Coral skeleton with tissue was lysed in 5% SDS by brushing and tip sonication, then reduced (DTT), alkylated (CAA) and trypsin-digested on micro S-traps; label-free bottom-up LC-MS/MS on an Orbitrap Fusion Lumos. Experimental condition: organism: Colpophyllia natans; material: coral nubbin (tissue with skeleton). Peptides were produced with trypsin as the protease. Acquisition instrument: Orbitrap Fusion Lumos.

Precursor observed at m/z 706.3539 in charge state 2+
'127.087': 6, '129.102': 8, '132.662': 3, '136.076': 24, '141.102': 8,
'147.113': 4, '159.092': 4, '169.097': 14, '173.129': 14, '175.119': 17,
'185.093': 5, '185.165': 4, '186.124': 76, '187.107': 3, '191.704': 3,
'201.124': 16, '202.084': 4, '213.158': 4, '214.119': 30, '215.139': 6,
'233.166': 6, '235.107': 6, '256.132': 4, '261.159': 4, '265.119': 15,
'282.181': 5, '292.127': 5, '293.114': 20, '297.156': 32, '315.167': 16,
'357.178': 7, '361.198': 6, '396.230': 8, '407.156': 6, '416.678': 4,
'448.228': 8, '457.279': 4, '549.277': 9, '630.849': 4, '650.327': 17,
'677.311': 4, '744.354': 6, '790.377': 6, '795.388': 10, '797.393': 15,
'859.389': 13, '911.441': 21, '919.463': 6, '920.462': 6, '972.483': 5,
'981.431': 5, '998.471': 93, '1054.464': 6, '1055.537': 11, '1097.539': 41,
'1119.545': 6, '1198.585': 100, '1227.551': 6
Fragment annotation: 1198.585 = y10, 998.471 = y8, 186.124 = a2, 1097.539 = y9, 297.156 = b3-H2O, 214.119 = b2, 911.441 = y7, 650.327 = y5, 175.119 = y1, 315.167 = b3, 201.124 = int(VT), 797.393 = y6, 169.097 = int(VS-H2O), 173.129 = int(VT-CO), 549.277 = y4, 448.228 = y3, 361.198 = y2, 159.092 = immonium W, 202.084 = int(SN), 187.107 = int(VS)
Proposed sequence: NVTVSNFTTSWR
Conf.: 99%
Monoisotopic mass: 1410.6892 Da; Mass error: +2.9 ppm; Bond coverage: 10 of 11; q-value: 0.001